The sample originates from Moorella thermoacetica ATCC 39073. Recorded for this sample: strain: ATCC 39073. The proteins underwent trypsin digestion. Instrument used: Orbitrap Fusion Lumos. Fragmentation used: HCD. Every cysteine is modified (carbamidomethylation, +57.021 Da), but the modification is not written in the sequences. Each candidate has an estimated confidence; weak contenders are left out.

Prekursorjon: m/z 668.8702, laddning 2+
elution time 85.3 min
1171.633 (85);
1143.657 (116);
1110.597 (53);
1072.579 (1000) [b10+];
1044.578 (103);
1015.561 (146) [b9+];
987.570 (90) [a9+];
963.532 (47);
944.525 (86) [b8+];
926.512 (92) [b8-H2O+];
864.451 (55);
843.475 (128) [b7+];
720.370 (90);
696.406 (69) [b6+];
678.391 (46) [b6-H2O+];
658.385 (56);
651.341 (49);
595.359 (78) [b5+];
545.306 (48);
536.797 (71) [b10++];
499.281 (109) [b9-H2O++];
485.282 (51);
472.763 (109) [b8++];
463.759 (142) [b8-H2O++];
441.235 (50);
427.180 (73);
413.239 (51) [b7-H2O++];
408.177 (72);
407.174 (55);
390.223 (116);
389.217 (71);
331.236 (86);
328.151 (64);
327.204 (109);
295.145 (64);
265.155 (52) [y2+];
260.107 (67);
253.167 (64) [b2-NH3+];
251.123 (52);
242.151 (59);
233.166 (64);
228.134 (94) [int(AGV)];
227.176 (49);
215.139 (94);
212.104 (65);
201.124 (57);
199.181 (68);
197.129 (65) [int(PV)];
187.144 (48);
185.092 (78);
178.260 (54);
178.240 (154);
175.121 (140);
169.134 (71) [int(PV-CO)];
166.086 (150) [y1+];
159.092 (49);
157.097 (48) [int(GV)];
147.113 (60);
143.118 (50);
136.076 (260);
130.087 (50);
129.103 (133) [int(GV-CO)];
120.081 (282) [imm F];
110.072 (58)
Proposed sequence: LRPVETFTAGVF
Match confidence: 99%
Modified residues: none | Monoisotopic mass: 1335.7187 Da | Share of listed intensity explained: 51% | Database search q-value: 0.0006 | Precursor neutral mass: 1335.726 Da | Specificity: one end was not made by the enzyme | Residues whose order the peaks leave open: L1-E5